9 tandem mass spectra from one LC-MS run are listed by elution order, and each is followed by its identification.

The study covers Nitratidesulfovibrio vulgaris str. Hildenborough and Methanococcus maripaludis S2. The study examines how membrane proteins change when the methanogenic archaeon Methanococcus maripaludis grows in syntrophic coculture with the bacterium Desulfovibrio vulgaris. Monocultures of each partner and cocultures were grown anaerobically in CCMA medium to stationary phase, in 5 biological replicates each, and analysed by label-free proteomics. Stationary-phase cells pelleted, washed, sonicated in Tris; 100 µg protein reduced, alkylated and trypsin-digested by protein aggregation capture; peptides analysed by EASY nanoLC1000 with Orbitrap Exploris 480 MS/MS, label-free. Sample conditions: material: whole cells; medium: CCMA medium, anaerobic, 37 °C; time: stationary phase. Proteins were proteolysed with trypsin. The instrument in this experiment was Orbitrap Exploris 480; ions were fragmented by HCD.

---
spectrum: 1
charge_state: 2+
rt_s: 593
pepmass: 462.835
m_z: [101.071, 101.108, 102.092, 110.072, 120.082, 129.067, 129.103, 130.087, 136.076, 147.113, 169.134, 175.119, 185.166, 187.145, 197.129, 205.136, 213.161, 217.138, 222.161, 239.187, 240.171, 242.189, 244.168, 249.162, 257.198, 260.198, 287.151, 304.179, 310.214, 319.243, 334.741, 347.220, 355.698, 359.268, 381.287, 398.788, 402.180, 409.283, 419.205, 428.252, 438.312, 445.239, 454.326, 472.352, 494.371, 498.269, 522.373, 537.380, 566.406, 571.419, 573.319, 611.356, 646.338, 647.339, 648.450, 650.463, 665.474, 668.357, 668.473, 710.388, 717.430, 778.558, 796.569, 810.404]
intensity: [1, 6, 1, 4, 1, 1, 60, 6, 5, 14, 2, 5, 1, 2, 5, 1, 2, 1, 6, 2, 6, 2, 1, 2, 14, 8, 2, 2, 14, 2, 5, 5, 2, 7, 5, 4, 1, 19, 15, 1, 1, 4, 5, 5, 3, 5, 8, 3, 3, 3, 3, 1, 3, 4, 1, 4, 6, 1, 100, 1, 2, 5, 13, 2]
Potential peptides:
#1 KKPVIVLK [very high]
Bond coverage: 7 of 7
Annotated peaks: a1 101.108; y1-H2O 129.103; y1-NH3 130.087; y1 147.113; internal PV-CO 169.134; internal VI-CO 185.166; internal PV 197.129; internal VI 213.161; b2-H2O 239.187; b2-NH3 240.171; y2-H2O 242.189; b2 257.198; y2 260.198; internal PVI 310.214; y6 2+ 334.741; y3 359.268; y7 2+ 398.788; internal PVIV 409.283; internal KPVI 438.312; parent-NH3 2+ 454.326; y4 472.352; b5 566.406; y5 571.419; b6-NH3 648.450; b6 665.474; y6 668.473; b7 778.558; y7 796.569

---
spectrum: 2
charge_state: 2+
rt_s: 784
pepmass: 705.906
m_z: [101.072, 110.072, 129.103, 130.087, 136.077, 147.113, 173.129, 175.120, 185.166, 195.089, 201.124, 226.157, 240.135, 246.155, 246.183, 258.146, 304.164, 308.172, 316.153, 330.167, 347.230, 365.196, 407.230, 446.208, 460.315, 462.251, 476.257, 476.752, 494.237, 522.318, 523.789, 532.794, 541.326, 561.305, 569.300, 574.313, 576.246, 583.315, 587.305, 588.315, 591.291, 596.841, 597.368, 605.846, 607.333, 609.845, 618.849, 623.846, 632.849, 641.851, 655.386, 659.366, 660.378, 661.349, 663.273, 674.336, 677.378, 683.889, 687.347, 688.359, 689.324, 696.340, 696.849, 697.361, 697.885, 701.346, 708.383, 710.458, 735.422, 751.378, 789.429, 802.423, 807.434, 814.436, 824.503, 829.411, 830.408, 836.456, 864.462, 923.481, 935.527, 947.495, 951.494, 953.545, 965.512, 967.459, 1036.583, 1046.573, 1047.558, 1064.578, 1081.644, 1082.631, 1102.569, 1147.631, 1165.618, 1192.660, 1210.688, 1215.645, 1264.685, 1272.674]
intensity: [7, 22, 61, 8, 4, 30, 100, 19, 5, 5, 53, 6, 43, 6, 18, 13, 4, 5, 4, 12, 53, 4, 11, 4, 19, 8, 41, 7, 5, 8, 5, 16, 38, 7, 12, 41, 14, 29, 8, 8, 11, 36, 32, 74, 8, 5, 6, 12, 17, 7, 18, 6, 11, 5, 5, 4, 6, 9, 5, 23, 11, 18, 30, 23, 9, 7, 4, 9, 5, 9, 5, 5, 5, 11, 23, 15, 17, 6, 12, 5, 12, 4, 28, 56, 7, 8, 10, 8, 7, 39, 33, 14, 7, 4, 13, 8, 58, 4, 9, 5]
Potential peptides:
#1 TVEKENLHITVK [very high]
Bond coverage: 11 of 11
Annotated peaks: immonium H 110.072; y1-H2O 129.103; y1-NH3 130.087; y1 147.113; a2 173.129; b2 201.124; internal EK-H2O 240.135; y2 246.183; internal EK 258.146; b3 330.167; y3 347.230; internal NLH 365.196; y4 460.315; b8 2+ 476.257; internal ENLH 494.237; b9-H2O 2+ 523.789; b9 2+ 532.794; y9 2+ 541.326; b5-H2O 569.300; b10-H2O 2+ 574.313; b10 2+ 583.315; b5 587.305; y10-H2O 2+ 596.841; y5 597.368; y10 2+ 605.846; b11-H2O 2+ 623.846; b11 2+ 632.849; y11 2+ 655.386; b6 701.346; y6 710.458; b7 814.436; y7 824.503; y8-H2O 935.527; b8 951.494; y8 953.545; a9 1036.583; b9-H2O 1046.573; b9-NH3 1047.558; b9 1064.578; y9 1081.644; b10 1165.618; y10-H2O 1192.660; y10 1210.688; b11 1264.685

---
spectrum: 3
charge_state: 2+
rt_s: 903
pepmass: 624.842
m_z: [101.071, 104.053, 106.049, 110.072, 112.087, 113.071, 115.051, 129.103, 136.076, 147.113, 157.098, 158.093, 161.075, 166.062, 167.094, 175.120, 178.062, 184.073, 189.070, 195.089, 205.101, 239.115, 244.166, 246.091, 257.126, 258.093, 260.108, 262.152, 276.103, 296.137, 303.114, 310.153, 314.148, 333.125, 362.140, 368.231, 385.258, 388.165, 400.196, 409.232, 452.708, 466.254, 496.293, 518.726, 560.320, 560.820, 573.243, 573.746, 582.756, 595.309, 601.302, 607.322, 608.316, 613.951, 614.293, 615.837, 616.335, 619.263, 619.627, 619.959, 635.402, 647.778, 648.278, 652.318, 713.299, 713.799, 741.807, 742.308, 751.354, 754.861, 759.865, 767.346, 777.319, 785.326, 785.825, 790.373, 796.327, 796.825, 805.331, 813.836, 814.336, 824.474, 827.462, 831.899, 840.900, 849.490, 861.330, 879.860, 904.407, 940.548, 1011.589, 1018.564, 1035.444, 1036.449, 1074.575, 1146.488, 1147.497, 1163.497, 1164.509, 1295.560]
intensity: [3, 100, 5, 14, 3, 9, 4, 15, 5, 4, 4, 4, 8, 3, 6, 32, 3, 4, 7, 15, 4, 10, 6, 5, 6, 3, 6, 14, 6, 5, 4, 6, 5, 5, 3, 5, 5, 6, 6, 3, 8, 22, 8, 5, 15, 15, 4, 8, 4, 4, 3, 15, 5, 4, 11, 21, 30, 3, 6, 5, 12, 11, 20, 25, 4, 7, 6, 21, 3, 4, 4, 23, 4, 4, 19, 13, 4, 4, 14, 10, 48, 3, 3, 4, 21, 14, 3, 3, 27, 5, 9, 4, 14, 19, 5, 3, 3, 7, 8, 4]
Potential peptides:
#1 ENRPITIYSR [high]
Bond coverage: 5 of 9
Annotated peaks: immonium R-NH3 112.087; immonium Y 136.076; y1-NH3 158.093; y1 175.120; y2 262.152; b3 400.196; y9 2+ 560.320; y9 2+ isotope 560.820; parent-H2O 2+ 615.837; parent-NH3 2+ 616.335; b7 824.474; y7 849.490; b9 1074.575
Looks chimeric with: GGMGSGMMQMHDGEGPHR/3 at m/z 624.59, with b2 115.051; b3 246.091; b4 303.114; y3 409.232; y4 466.254; y6 652.318; y7 767.346; y8 904.407; y9 1035.444

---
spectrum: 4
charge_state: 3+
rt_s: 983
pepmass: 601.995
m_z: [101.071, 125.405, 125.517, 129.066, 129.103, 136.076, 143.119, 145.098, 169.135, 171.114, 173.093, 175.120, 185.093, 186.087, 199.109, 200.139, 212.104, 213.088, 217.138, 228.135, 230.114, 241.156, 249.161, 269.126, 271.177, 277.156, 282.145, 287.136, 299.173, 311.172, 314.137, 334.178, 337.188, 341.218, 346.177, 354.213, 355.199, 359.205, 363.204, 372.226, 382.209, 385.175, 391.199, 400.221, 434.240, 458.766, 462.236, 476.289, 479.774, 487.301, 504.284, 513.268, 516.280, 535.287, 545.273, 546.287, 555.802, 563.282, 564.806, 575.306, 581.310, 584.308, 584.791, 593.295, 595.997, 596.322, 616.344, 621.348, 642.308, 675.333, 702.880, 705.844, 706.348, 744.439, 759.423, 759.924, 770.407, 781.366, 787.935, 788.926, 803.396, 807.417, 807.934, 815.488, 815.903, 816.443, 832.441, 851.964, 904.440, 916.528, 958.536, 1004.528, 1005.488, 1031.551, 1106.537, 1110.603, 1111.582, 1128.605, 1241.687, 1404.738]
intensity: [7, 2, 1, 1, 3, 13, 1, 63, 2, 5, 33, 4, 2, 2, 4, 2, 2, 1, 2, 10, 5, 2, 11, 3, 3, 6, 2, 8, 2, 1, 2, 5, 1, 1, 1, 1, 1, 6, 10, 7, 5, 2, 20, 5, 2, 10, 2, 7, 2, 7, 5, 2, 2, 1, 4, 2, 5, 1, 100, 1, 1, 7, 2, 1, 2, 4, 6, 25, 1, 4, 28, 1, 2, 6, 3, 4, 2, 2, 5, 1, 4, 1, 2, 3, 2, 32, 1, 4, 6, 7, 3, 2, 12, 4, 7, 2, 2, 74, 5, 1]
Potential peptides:
#1 TAGGLYIPDTAKEKPSR [very high]
Bond coverage: 14 of 16
Annotated peaks: internal AG-CO 101.071; internal AG 129.066; immonium Y 136.076; internal GL-CO 143.119; a2 145.098; internal GL 171.114; b2 173.093; y1 175.120; internal PS 185.093; internal AGG 186.087; internal AK 200.139; b3-H2O 212.104; internal PD 213.088; internal GGL 228.135; b3 230.114; internal LY-CO 249.161; b4-H2O 269.126; internal LY 277.156; b4 287.136; internal AGGL 299.173; internal PDT 314.137; internal GLY 334.178; internal EKP-H2O 337.188; internal EKP 355.199; y3 359.205; a5 372.226; b5-H2O 382.209; internal PDTA 385.175; internal GGLY 391.199; b5 400.221; y8 2+ 458.766; y4 487.301; internal PDTAK 513.268; y9 2+ 516.280; a6 535.287; b6-H2O 545.273; y10-H2O 2+ 555.802; b6 563.282; y10 2+ 564.806; parent-NH3 3+ 596.322; y5 616.344; y11 2+ 621.348; internal PDTAKE 642.308; y12 2+ 702.880; y6 744.439; y13 2+ 759.423; y13 2+ isotope 759.924; y14 2+ 787.935; y15-NH3 2+ 807.934; y15 2+ 816.443; y16 2+ 851.964; y8 916.528; y9 1031.551; y10-H2O 1110.603; y10-NH3 1111.582; y10 1128.605; y11 1241.687

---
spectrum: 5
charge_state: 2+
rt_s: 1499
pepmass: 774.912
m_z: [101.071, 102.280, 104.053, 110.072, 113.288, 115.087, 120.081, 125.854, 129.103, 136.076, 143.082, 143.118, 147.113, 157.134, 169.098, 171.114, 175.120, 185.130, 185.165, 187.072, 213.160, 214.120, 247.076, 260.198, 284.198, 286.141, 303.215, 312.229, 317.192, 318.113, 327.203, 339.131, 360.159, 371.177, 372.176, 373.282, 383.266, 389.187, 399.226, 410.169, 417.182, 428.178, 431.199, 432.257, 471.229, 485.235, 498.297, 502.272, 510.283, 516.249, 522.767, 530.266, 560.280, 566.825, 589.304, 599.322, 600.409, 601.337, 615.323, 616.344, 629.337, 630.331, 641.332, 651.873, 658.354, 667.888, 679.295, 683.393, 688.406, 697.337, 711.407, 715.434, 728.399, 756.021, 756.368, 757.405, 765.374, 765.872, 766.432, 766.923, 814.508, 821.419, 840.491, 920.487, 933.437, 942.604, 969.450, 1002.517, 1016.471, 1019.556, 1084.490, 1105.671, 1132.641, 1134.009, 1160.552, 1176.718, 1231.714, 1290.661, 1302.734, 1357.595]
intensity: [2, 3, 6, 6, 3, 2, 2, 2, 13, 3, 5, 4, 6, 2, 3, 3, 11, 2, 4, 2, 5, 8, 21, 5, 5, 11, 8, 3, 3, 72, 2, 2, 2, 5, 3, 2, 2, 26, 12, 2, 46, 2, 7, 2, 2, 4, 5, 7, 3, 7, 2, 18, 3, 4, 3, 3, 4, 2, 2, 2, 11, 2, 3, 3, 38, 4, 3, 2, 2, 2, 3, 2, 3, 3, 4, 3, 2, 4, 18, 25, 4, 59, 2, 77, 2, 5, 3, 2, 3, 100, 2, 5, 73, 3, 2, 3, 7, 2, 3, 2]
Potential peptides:
#1 MDAVIVVYPEEKR [very high]
Bond coverage: 10 of 12
Annotated peaks: immonium M 104.053; immonium Y 136.076; internal AV-CO 143.118; internal AV 171.114; y1 175.120; internal VI-CO 185.165; internal DA 187.072; internal VI 213.160; b2 247.076; internal AVI 284.198; internal DAV 286.141; y2 303.215; internal VIV 312.229; b3 318.113; internal AVIV 383.266; a4 389.187; internal DAVI 399.226; b4 417.182; y3 432.257; a5 502.272; y8 2+ 510.283; b5 530.266; y9 2+ 566.825; a6 601.337; b6 629.337; y5-NH3 641.332; y11 2+ 651.873; y5 658.354; b7 728.399; y6 821.419; y7 920.487; y8 1019.556; y9 1132.641; y10 1231.714
Looks chimeric with: AAALASLYAPHHMIGHVSWDGSQHGADAAR/4 at m/z 775.13, with b2 143.082; b3 214.120; y3 317.192; b4 327.203; y6 560.280; y7 697.337; y10 969.450; y13 1357.595

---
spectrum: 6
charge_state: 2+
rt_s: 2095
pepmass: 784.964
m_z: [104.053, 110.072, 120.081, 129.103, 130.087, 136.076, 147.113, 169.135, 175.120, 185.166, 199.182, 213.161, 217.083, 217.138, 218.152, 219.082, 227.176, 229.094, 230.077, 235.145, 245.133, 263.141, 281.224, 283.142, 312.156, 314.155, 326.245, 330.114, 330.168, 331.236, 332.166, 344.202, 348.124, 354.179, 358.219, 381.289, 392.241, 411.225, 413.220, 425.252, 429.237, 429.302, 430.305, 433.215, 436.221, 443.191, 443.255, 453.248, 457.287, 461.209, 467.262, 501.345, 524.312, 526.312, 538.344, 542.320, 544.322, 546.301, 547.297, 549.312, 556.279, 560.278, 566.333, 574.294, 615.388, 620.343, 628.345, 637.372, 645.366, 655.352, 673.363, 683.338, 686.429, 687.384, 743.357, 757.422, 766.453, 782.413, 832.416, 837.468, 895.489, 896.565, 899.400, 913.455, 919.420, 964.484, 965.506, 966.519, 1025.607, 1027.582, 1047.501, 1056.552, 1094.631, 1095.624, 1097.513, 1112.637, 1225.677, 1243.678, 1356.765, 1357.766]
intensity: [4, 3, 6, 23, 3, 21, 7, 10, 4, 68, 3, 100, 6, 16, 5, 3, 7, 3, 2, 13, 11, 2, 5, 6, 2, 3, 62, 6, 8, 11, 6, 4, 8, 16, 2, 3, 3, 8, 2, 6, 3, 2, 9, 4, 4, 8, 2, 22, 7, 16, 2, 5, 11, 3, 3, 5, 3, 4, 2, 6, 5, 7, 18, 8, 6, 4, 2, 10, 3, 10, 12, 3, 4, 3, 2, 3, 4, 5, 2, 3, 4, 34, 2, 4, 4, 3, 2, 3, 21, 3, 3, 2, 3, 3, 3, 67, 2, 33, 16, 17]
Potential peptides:
#1 VILMSEIPANAVLAK [very high]
Bond coverage: 13 of 14
Annotated peaks: immonium M 104.053; y1-H2O 129.103; y1-NH3 130.087; y1 147.113; a2 185.166; internal IL-CO 199.182; b2 213.161; internal SE 217.083; internal LM-CO 217.138; y2 218.152; internal MS 219.082; internal IL 227.176; internal LM 245.133; internal PAN 283.142; internal SEI-H2O 312.156; internal LMS-H2O 314.155; b3 326.245; internal MSE-H2O 330.114; internal SEI 330.168; y3 331.236; internal LMS 332.166; internal MSE 348.124; internal PANA 354.179; internal ILM 358.219; y8 2+ 392.241; internal EIPA 411.225; y4 430.305; internal PANAV 453.248; b4 457.287; internal LMSE 461.209; y5 501.345; b5-H2O 526.312; b5 544.322; internal PANAVL 566.333; y6 615.388; a6 645.366; b6-H2O 655.352; b6 673.363; y7 686.429; y8-NH3 766.453; y9 896.565; y10 1025.607; y11-H2O 1094.631; y11 1112.637; y12-H2O 1225.677; y12 1243.678; y13 1356.765; y13 isotope 1357.766

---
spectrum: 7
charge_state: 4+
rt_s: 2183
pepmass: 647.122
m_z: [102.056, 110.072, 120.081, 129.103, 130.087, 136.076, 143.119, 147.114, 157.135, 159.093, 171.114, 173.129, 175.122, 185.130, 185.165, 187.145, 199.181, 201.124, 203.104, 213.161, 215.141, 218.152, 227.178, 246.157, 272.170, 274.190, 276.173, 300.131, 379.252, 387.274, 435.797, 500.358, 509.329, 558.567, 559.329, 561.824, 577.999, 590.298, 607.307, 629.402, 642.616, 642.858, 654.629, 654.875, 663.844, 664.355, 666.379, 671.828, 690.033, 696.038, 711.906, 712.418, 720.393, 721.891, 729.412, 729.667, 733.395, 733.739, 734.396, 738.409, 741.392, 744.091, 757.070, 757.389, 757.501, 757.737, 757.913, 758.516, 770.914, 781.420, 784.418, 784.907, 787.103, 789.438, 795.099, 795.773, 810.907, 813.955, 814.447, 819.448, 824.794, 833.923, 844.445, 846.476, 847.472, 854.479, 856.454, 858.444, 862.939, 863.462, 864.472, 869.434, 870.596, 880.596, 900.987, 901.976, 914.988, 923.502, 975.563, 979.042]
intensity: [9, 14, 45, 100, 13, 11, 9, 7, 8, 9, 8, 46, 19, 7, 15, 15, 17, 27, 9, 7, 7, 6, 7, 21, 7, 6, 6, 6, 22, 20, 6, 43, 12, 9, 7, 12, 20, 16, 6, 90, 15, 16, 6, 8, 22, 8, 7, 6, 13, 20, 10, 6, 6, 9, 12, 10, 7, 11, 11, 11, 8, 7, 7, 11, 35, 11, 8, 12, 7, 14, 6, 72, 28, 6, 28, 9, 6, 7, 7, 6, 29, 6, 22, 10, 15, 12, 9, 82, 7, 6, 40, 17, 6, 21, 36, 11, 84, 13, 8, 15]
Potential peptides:
#1 ILEGVRGENRSDIEFLKELIVR [very high]
Bond coverage: 14 of 21
Annotated peaks: immonium E 102.056; immonium F 120.081; y1 175.122; internal IV-CO 185.165; a2 199.181; internal IV 213.161; b2 227.178; y2 274.190; y6 2+ 379.252; y3 387.274; y7 2+ 435.797; y4 500.358; y8 2+ 509.329; y14 3+ 577.999; y5 629.402; parent-H2O 4+ 642.616; parent-NH3 4+ 642.858; b12 2+ 663.844; b18 3+ 696.038; b13 2+ 720.393; b19 3+ 733.739; y19 3+ 744.091; y6 757.501; b14 2+ 784.907; y20 3+ 787.103; y21 3+ 824.794; b8 854.479; b15 2+ 858.444; y7 870.596; b16 2+ 914.988; b17 2+ 979.042

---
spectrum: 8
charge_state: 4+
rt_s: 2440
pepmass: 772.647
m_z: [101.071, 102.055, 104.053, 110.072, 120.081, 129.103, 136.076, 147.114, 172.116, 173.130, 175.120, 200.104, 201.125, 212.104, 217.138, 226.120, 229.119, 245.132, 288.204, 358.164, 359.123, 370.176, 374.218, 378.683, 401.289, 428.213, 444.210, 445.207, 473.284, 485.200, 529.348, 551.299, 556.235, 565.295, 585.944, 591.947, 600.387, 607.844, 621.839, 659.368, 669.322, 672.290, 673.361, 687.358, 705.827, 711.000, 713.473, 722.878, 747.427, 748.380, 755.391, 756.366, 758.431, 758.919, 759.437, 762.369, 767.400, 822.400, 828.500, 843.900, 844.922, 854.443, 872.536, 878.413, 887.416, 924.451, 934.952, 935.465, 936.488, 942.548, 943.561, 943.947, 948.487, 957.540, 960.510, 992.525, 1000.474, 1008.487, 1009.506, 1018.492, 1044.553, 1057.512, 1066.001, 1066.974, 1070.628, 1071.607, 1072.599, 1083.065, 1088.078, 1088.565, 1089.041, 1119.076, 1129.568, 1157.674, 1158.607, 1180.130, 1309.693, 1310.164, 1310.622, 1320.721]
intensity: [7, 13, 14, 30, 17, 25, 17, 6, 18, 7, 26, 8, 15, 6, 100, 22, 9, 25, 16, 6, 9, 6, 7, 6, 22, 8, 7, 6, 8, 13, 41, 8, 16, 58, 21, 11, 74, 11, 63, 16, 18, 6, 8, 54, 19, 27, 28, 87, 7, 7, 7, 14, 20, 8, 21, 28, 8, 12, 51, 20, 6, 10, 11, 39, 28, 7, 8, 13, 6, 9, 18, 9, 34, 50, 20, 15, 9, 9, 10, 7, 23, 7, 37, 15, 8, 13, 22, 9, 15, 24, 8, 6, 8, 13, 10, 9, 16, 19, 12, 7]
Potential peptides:
#1 MIPQGSDAISPAPHHDIYSIEDLAQLIR [very high]
Bond coverage: 17 of 27
Annotated peaks: immonium Q 101.071; immonium E 102.055; immonium M 104.053; immonium H 110.072; immonium Y 136.076; y1 175.120; a2 217.138; b2 245.132; y2 288.204; internal IED 358.164; internal PQGS 370.176; y3 401.289; internal DLAQ 428.213; internal PQGSD 485.200; y4 529.348; internal PQGSDA 556.235; y5 600.387; y25 4+ 687.358; y6 713.473; y7 828.500; y23 3+ 854.443; y26 3+ 948.487; y8 957.540; y16 2+ 960.510; b10 1000.474; y18 2+ 1044.553; b20-NH3 2+ 1057.512; y9 1070.628; y19 2+ 1088.078; y21 2+ 1180.130; y11 1320.721
Looks chimeric with: AGDDIEAIVWLQGR/2 at m/z 771.90, with b4 359.123; y4 473.284; y5 659.368; b7 672.290; y6 758.431; y9 1071.607

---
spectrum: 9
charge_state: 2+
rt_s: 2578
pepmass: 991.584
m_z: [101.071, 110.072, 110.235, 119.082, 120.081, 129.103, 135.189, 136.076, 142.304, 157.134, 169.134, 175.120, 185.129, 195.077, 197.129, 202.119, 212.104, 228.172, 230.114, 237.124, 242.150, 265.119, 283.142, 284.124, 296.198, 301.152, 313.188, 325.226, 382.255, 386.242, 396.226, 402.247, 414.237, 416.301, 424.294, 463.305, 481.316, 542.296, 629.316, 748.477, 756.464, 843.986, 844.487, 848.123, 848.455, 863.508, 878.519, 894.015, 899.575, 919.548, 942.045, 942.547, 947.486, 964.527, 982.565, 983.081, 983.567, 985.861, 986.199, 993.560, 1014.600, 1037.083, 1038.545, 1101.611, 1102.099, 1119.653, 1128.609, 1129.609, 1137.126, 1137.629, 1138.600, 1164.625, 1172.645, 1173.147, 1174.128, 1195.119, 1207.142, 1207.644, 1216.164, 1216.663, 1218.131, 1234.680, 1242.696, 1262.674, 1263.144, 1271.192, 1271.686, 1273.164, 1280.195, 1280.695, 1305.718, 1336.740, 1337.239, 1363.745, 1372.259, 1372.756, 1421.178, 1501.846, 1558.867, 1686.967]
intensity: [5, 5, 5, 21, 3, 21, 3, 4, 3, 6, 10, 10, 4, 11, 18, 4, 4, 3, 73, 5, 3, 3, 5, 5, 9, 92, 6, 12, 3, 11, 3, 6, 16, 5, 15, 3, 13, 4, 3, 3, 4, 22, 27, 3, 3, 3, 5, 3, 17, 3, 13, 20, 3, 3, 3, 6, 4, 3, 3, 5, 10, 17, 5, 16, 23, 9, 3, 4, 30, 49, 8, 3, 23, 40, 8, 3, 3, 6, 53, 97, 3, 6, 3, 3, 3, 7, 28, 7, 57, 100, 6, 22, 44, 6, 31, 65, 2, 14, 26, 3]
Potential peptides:
#1 VPVKGPVADSLYQLIGGLR [very high]
Bond coverage: 11 of 18
Annotated peaks: immonium Q 101.071; immonium Y 136.076; a2 169.134; y1 175.120; b2 197.129; b3 296.198; internal PVK 325.226; y4 402.247; b4 424.294; b5-H2O 463.305; b5 481.316; b8 748.477; y16 2+ 843.986; y16 2+ isotope 844.487; b9 863.508; y8 919.548; y18 2+ 942.045; y18 2+ isotope 942.547; parent-H2O 2+ 982.565; y10 1119.653; y11-H2O 1216.663; y11 1234.680; y12 1305.718; b13-H2O 1336.740; y14 1501.846; y15 1558.867; y16 1686.967
Looks chimeric with: TQAIQSAAESTEMLLRIDDVIAAEKLR/3 at m/z 991.54, with b2 230.114; b3 301.152; b4 414.237; y3 416.301; b5 542.296; y8 899.575; y9 1014.600